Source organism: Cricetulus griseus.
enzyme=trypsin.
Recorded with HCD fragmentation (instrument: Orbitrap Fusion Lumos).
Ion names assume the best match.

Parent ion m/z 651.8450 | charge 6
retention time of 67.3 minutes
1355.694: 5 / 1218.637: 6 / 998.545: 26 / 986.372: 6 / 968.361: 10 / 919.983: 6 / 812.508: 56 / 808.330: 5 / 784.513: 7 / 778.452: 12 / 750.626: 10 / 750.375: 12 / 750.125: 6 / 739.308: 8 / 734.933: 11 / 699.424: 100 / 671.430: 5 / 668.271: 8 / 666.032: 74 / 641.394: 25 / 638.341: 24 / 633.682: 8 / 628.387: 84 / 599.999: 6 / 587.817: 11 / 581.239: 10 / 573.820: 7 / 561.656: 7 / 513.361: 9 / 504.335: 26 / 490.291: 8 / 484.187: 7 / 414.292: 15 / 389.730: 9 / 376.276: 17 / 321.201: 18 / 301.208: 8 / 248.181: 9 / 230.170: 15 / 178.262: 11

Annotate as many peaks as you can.
- 376.276: y1 +K[TMT6plex]
- 504.335: y2 +Q
- 641.394: y3 +H
- 321.201: y3++
- 778.452: y4 +H
- 389.730: y4++
- 734.933: y7++ +K[TMT6plex]WF
- 490.291: y7+++
- 561.656: y9+++ +VD
- 599.999: y10+++ +D
- 633.682: y11+++ +T
- 998.545: y12++ +P
- 666.032: y12+++
- 301.208: b1 +[TMT6plex]-A
- 414.292: b2 +I
- 513.361: b3 +V
- 628.387: b4 +D
- 699.424: b5 +A
- 812.508: b6 +L
- 671.430: a5
- 784.513: a6
- 484.187: int(PPC[Carbamidomethyl]E)
- 581.239: int(PPPC[Carbamidomethyl]E)
- 668.271: int(PPPC[Carbamidomethyl]ES)
- 230.170: whole tag

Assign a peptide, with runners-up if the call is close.
[TMT6plex]-AIVDALPPPC[Carbamidomethyl]ESAC[Carbamidomethyl]SLPTDVDK[TMT6plex]WFHHQK[TMT6plex]
Match probability: 0.99

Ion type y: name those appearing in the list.
y1, y2, y3, y4, y7, y9, y10, y11 and y12.

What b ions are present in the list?
b1, b2, b3, b4, b5 and b6.

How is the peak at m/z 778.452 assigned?
Peak at m/z 778.452, assigned y4: the last 4 residues (HHQK), charge 1+.